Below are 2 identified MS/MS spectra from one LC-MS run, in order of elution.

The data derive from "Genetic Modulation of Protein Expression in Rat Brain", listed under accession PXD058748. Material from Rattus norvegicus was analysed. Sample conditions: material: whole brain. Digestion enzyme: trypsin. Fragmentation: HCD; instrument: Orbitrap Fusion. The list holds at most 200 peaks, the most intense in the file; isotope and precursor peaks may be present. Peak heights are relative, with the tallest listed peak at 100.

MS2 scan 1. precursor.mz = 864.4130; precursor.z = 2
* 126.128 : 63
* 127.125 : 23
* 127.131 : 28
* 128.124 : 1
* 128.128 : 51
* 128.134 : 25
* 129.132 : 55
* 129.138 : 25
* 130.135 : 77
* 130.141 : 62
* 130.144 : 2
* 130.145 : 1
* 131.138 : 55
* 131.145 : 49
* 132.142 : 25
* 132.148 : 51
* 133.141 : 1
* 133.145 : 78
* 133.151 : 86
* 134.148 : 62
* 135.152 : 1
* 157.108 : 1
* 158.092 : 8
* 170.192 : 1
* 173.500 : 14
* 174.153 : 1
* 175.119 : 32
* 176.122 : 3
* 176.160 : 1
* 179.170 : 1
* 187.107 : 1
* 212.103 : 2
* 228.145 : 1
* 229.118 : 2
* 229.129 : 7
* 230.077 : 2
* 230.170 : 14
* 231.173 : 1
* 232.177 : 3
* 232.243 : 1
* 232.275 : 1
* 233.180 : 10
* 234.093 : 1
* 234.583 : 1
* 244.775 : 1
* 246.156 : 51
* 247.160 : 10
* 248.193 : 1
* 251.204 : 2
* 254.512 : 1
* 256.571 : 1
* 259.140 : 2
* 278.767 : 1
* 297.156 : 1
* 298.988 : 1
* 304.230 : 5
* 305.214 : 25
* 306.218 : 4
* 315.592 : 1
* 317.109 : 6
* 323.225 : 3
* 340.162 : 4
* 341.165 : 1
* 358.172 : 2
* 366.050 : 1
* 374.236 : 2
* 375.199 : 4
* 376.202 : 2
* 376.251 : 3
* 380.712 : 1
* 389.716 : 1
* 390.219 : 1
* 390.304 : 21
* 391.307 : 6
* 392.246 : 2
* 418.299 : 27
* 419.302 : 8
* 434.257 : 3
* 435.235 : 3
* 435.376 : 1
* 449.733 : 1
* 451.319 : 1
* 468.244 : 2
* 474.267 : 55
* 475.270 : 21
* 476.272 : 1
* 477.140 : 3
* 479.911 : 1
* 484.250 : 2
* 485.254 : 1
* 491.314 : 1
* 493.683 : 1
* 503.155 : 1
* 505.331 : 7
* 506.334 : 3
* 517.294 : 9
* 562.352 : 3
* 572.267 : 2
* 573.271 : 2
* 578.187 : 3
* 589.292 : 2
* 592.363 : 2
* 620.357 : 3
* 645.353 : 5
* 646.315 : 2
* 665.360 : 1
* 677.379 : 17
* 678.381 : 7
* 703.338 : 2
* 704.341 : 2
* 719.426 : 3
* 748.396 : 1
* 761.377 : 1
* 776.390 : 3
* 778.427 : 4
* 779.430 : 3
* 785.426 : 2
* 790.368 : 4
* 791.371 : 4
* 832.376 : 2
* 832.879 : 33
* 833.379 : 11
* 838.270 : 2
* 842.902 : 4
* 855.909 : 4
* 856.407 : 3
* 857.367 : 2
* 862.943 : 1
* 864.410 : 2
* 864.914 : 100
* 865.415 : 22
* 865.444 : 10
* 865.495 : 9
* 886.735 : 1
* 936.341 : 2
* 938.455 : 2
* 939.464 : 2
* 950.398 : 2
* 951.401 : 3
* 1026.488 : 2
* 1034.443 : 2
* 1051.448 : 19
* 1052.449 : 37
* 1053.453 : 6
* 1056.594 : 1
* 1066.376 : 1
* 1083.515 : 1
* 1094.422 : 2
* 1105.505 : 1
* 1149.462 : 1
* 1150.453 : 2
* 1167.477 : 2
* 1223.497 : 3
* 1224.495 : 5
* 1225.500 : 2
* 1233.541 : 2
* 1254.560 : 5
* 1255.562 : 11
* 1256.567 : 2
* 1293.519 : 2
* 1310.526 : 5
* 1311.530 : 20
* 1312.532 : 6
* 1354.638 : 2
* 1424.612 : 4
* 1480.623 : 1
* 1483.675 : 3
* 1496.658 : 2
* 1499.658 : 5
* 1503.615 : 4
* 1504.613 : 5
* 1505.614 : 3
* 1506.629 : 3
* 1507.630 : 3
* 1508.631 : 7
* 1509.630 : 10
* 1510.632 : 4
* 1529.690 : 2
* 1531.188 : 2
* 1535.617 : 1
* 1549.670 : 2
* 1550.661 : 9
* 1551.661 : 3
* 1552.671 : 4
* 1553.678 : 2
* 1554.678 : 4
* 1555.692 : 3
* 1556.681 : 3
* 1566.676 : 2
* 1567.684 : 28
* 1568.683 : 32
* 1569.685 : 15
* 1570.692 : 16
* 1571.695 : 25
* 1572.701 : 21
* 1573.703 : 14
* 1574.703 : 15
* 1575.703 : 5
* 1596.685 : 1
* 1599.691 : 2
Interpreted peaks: 175.119 (y1 +R), 246.156 (y2 +A), 375.199 (y3 +E), 474.267 (y4 +V), 589.292 (y5 +D), 646.315 (y6 +G), 703.338 (y7 +G), 790.368 (y8 +S), 950.398 (y9 +C(cam)), 1051.448 (y10 +T), 1223.497 (y12 +GD), 1310.526 (y13 +S), 418.299 (b1 +(tmtpro)-I), 505.331 (b2 +S), 562.352 (b3 +G), 677.379 (b4 +D), 778.427 (b5 +T), 938.455 (b6 +C(cam)), 1254.560 (b10), 157.108 (y1-18), 158.092 (y1-17), 228.145 (y2-18), 229.129 (y2-17), 358.172 (y3-17), 572.267 (y5-17), 390.304 (a1), 864.410 (p(2+)), 230.077 (int. GGD), 317.109 (int. SGGD), 305.214 (whole tag), 126.128 (tag reporter), 127.125 (tag reporter), 127.131 (tag reporter), 128.124 (tag reporter), 128.128 (tag reporter), 128.134 (tag reporter), 129.132 (tag reporter), 129.138 (tag reporter), 130.135 (tag reporter), 130.141 (tag reporter), 130.144 (tag reporter), 130.145 (tag reporter), 131.138 (tag reporter), 131.145 (tag reporter), 132.142 (tag reporter), 132.148 (tag reporter), 133.141 (tag reporter), 133.145 (tag reporter), 133.151 (tag reporter), 134.148 (tag reporter), 135.152 (tag reporter), 176.122 (y1+i), 247.160 (y2+i), 306.218 (whole tag+i), 376.202 (y3+i), 391.307 (a1+i), 419.302 (b1+i), 475.270 (y4+i), 476.272 (y4+2i), 506.334 (b2+i), 678.381 (b4+i), 779.430 (b5+i), 791.371 (y8+i), 1224.495 (y12+i), 1225.500 (y12+2i)
Sequence: (tmtpro)-ISGDTC(cam)SGGDVEAR
Posterior probability: 0.99
Elemental formula: C62[13C]7H115N19[15N]2O28S | Organism: Rattus norvegicus | Stretches of unproven order: none

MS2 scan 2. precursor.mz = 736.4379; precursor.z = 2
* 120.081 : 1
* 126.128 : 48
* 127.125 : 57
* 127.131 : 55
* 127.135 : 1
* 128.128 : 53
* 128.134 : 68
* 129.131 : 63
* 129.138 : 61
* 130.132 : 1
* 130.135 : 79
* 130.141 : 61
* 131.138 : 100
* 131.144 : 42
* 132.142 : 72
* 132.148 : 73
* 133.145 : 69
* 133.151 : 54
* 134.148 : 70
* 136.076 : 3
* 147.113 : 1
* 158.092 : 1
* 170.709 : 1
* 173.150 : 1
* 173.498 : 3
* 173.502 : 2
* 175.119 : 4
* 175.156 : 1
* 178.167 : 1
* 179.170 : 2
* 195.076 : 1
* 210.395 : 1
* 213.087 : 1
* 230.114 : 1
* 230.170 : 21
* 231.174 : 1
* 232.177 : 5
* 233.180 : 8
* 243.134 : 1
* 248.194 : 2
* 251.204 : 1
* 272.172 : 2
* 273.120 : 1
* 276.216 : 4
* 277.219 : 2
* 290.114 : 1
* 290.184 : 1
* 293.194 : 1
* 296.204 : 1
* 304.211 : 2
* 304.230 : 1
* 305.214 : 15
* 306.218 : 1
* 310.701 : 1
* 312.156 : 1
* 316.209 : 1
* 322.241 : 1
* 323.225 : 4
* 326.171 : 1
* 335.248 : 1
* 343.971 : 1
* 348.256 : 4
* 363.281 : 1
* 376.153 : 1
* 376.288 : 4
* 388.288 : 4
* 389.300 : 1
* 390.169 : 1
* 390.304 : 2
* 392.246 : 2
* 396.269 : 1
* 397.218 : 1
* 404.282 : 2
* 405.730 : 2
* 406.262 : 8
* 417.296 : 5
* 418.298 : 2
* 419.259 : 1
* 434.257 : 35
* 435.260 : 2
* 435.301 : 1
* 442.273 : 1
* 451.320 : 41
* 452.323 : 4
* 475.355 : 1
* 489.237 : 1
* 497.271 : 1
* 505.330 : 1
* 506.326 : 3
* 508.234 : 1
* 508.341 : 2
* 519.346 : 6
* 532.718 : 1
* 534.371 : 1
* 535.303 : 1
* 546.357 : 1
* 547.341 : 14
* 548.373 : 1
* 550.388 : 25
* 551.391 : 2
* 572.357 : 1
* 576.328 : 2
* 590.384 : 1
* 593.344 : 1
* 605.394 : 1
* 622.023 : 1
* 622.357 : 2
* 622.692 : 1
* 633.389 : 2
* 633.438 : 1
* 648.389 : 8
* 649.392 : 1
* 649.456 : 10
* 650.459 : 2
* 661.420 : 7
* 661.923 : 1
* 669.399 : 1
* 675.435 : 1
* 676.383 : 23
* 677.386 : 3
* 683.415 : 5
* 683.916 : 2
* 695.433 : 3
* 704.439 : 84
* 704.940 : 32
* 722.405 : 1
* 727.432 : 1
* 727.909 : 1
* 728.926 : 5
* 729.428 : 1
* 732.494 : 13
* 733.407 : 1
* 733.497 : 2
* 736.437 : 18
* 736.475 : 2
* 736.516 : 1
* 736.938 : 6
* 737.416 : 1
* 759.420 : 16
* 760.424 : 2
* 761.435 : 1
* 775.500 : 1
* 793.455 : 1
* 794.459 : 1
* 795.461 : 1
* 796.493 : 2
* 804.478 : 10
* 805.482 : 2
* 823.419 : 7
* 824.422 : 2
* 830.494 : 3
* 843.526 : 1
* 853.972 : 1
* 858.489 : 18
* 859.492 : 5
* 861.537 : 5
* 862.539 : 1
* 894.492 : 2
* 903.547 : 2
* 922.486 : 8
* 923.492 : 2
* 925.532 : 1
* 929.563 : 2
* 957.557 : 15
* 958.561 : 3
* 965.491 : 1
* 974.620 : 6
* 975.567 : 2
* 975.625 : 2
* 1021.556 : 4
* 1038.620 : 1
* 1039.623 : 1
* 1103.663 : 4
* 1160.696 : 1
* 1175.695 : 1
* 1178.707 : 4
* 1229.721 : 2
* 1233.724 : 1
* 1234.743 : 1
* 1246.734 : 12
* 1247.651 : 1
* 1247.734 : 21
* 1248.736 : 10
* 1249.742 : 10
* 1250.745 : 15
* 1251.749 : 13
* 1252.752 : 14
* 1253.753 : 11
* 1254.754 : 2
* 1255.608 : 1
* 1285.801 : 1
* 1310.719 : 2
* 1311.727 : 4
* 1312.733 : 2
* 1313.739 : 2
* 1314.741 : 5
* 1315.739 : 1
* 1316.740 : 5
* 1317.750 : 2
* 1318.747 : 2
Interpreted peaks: 451.320 (y1 +K(tmtpro)), 550.388 (y2 +V), 649.456 (y3 +V), 796.493 (y4 +M(ox)), 925.532 (y5 +E), 1038.620 (y6 +L), 434.257 (b1 +(tmtpro)-E), 547.341 (b2 +L), 676.383 (b3 +E), 823.419 (b4 +M(ox)), 922.486 (b5 +V), 1021.556 (b6 +V), 732.494 (y4-64), 861.537 (y5-64), 974.620 (y6-64), 759.420 (b4-64), 858.489 (b5-64), 957.557 (b6-64), 406.262 (a1), 519.346 (a2), 648.389 (a3), 894.492 (a5), 704.439 (p-64(2+)), 727.432 (p-18(2+)), 736.437 (p(2+)), 376.153 (int. EM(ox)V), 390.169 (int. LEM(ox)), 489.237 (int. LEM(ox)V), 305.214 (whole tag), 126.128 (tag reporter), 127.125 (tag reporter), 127.131 (tag reporter), 127.135 (tag reporter), 128.128 (tag reporter), 128.134 (tag reporter), 129.131 (tag reporter), 129.138 (tag reporter), 130.132 (tag reporter), 130.135 (tag reporter), 130.141 (tag reporter), 131.138 (tag reporter), 131.144 (tag reporter), 132.142 (tag reporter), 132.148 (tag reporter), 133.145 (tag reporter), 133.151 (tag reporter), 134.148 (tag reporter), 306.218 (whole tag+i), 435.260 (b1+i), 452.323 (y1+i), 551.391 (y2+i), 649.392 (a3+i), 650.459 (y3+i), 677.386 (b3+i), 704.940 (p-64(2+)+i), 733.497 (y4-64+i), 736.938 (p(2+)+i), 760.424 (b4-64+i), 824.422 (b4+i), 859.492 (b5-64+i), 862.539 (y5-64+i), 923.492 (b5+i), 958.561 (b6-64+i), 975.625 (y6-64+i), 1039.623 (y6+i)
Sequence: (tmtpro)-ELEM(ox)VVK(tmtpro)
Posterior probability: 0.99
Elemental formula: C53[13C]14H116N10[15N]4O19S | Organism: Rattus norvegicus | Stretches of unproven order: none